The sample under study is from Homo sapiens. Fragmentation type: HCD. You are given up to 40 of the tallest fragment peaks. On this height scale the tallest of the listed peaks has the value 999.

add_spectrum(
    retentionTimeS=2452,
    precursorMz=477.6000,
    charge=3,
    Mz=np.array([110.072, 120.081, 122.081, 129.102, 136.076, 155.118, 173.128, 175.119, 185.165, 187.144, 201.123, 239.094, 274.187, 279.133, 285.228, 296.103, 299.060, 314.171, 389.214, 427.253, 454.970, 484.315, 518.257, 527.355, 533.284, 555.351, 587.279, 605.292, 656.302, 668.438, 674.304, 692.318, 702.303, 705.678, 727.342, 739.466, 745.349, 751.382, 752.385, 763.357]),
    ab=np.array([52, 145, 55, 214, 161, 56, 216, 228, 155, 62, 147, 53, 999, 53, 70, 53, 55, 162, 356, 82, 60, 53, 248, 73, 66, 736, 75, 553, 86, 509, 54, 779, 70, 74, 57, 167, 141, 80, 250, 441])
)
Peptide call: KILEALASSEDVR
Match confidence: secure
Next best: nothing close
PTMs: none | Error: +0.4 ppm | Bonds covered: 9 of 12 | From protein: Leucyl-cystinyl aminopeptidase (LNPEP, Q9UIQ6) | Protein positions: 892-904 | Protein's organism: Homo sapiens | Measured neutral mass: 1429.778 Da | Stretches of unproven order: K1-E4
Ion assignments:
- y1, 175.119
- y2, 274.187
- y3, 389.214
- y4, 518.257
- y5, 605.292
- y6, 692.318
- y7, 763.357
- b4, 484.315
- b5, 555.351
- b6, 668.438
- b7, 739.466
- y5-H2O, 587.279
- y6-H2O, 674.304
- y7-H2O, 745.349
- a5, 527.355
- int(LEA), 314.171
- int(ILEA), 427.253